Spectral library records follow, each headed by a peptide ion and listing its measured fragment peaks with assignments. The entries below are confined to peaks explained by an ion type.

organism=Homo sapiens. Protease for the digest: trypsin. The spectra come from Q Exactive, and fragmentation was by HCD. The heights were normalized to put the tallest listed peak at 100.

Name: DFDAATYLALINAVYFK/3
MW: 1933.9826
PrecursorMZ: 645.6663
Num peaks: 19
136.08 46 immonium Y
147.11 31 y1
157.13 16 int(LA-CO)
185.13 14 int(LA)
187.07 11 int(DA)
228.13 12 int(IN)
235.11 100 a2
263.10 18 b2
285.16 17 int(NAV)
294.18 15 y2
299.17 11 int(INA)
378.13 17 b3
448.22 11 int(NAVY)
457.24 32 y3
603.24 16 b6-H2O
621.25 8 b6
627.35 10 y5
741.39 30 y6
766.30 9 b7-H2O
How sure: firm, 99%

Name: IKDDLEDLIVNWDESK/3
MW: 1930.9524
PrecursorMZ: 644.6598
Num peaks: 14
147.11 100 y1
159.09 90 immonium W
173.09 13 y3-H2O^2+
234.14 37 y2
242.19 14 b2
339.20 16 b3-H2O
363.19 12 y3
478.21 32 y4
664.29 19 y5
778.33 57 y6
829.39 72 b7
877.40 71 y7
942.48 41 b8
1055.56 14 b9
How sure: firm, 99%

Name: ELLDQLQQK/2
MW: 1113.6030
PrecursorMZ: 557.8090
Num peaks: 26
84.04 11 immonium E-H2O
84.08 16 immonium K-NH3
86.10 100 immonium L/I
88.04 2 immonium D
101.07 10 immonium Q
102.06 8 a1
129.10 25 y1-H2O
130.09 10 y1-NH3
147.11 14 y1
215.14 22 a2
225.12 4 b2-H2O
243.13 8 b2
257.16 3 y2-H2O
258.14 5 y2-NH3
275.17 4 y2
338.21 2 b3-H2O
357.18 5 int(LDQ)
385.22 3 y3-H2O
386.20 5 y3-NH3
403.23 2 y3
516.31 4 y4
627.34 3 y5-NH3
644.37 3 y5
742.37 2 y6-NH3
759.40 6 y6
872.48 4 y7
How sure: firm, 99%

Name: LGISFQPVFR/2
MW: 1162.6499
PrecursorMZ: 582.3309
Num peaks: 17
84.04 9 immonium Q-NH3
86.10 100 immonium L/I
101.07 10 immonium Q
112.09 3 immonium R-NH3
120.08 33 immonium F
143.12 9 a2
158.09 2 y1-NH3
171.11 7 b2
175.12 15 y1
284.20 3 b3
501.28 1 y4-NH3
518.31 10 y4
646.36 4 b6
793.44 5 y6
863.45 1 y7-NH3
880.47 15 y7
1050.57 4 y9
How sure: firm, 99%

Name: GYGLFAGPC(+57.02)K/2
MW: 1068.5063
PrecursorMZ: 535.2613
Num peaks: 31
84.08 21 immonium K-NH3
86.10 100 immonium L/I
120.08 46 immonium F
127.09 10 int(GP-CO)
129.10 30 y1-H2O
130.09 10 y1-NH3
133.04 6 immonium C(cam)
136.08 58 immonium Y
143.12 11 int(GL-CO)
147.11 20 y1
155.08 30 int(GP)
171.11 4 int(GL)
193.10 60 a2
219.11 4 int(FA)
221.09 19 b2
226.12 7 int(AGP)
233.16 3 int(LF-CO)
258.09 7 int(PC(+57.02))
261.16 7 int(LF)
278.11 25 b3
307.14 8 y2
315.11 6 int(GPC(+57.02))
318.18 3 int(GLF)
363.20 3 a4
373.18 4 b4-H2O
391.20 4 b4
404.20 20 y3
461.22 23 y4
532.25 20 y5
679.32 19 y6
849.42 12 y8
How sure: firm, 99%